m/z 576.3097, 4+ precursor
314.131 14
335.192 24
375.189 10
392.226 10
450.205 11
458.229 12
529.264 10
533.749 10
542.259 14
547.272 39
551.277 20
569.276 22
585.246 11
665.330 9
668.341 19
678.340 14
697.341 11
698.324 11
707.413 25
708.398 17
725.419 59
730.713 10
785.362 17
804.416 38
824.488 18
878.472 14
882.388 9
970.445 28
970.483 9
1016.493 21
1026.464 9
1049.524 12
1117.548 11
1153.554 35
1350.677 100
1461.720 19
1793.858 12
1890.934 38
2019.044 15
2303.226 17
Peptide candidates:
  VLAKNAAGVISKGSESTGPVTC[Carbamidomethyl]R (confidence 60%)
  LGIKPESVQPHRPTTNPNTSK isolated at M+1 (confidence 15%)
Another sequence also explains some of the peaks.
Neutral mass: 2301.210 Da
What each peak is (best match):
- 1890.934: y19
- 2019.044: y20
- 725.419: b8
- 824.488: b9
- 1461.720: y14-NH3
- 707.413: b8-H2O
- 708.398: b8-NH3

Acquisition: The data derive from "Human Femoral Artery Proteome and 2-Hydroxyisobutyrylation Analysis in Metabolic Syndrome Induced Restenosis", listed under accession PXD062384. Species: Homo sapiens. Tissue ground in liquid nitrogen, lysed in Triton X-100 buffer with protease inhibitors, acetone precipitated, trypsin digested, reduced and alkylated, desalted on Strata X SPE; Khib peptide enrichment for the modification analysis; timsTOF Pro LC-MS/MS. Cleaved with trypsin. Data were collected on timsTOF Pro. These are deconvoluted peaks, so an ion of higher charge, the precursor included, can appear at its 1+ m/z.